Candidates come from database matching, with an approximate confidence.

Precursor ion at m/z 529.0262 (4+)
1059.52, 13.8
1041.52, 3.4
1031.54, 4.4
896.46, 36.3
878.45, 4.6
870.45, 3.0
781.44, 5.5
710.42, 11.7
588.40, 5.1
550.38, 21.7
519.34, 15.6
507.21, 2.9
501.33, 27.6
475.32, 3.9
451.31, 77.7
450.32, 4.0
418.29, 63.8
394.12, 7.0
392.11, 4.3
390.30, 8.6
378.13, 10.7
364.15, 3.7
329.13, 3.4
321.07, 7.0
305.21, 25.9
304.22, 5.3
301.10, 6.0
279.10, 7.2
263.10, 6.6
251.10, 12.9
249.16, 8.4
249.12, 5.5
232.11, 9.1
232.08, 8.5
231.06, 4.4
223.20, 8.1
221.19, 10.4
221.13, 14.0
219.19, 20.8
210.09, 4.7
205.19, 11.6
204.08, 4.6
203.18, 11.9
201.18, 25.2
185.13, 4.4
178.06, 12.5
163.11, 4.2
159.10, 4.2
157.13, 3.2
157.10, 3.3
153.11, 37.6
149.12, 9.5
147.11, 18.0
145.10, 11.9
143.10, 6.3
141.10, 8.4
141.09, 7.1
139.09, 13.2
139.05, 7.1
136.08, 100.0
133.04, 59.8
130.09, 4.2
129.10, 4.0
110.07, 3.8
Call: (itraq8)-ITFDDYIAC(cam)C(cam)VK(itraq8) (prob. 0.99)
Elemental formula: C80[13C]14H149N21[15N]2O27S2 | Calculated mass: 2112.0845 Da | Error: -4.2 ppm | Intensity explained: 65% | Cleavages seen: 9 of 11 | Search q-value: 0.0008 | Measured neutral mass: 2112.076 Da | Stretches of unproven order: F3-D4, I7-A8
Labelled peaks: imm(Y) 136.08; y1 451.31; b1 418.29; imm(C(cam)) 133.04; b5 896.46; b2-H2O 501.33; intact tag 305.21; y2 550.38; b2 519.34; int TF-CO 221.13; b6 1059.52; int DY-CO 251.10; y3 710.42; int FDD 378.13; a1 390.30; int DY 279.10; int C(cam)C(cam) 321.07; int DDY 394.12; int FD 263.10; int TF 249.12; b4 781.44; b5-H2O 878.45; int DD 231.06; int IA 185.13; int AC(cam)C(cam) 392.11; int TFD 364.15; b6-H2O 1041.52; int IA-CO 157.13; y4 870.45; int DDYI 507.21

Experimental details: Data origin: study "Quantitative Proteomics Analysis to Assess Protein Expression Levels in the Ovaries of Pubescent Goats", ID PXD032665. Sample from Capra hircus. Conditions of this sample: strain: Anhui white goat; material: ovary; itraq mix: prepubertal and pubertal ovaries. Digestion was done with trypsin. Measured on Q Exactive HF.